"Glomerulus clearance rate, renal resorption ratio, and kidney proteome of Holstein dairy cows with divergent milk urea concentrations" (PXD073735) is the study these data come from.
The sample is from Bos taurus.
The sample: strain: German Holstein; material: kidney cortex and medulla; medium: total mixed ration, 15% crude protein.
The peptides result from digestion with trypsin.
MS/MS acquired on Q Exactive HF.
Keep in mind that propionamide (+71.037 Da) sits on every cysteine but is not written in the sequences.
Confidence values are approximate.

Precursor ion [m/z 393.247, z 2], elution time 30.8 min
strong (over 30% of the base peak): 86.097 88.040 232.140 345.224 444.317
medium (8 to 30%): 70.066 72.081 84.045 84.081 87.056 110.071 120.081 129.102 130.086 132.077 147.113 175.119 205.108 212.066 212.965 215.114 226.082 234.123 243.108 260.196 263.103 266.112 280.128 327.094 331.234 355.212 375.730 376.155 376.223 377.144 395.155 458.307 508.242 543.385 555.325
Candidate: NQVLALK (confidence 99%)
Modifications: none
Formula: C35H64N10O10
Monoisotopic mass: 784.4807 Da
Matched intensity: 40%
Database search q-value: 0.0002
Source protein: Phosphoenolpyruvate carboxykinase, cytosolic [GTP] (PCK1, Q8HYZ4)
Residues: 610-616
Protein's organism: Bos taurus
Precursor neutral mass: 784.479 Da
Fragment assignments: 147.11 (y(1)), 260.20 (y(2)), 331.23 (y(3)), 444.32 (y(4)), 543.39 (y(5)), 243.11 (b(2)), 129.10 (y(1)-H2O), 130.09 (y(1)-NH3), 226.08 (b(2)-NH3), 87.06 (a(1)), 215.11 (a(2)), 72.08 (V immonium), 84.05 (Q-NH3 immonium), 84.08 (K-NH3 immonium), 86.10 (L/I immonium)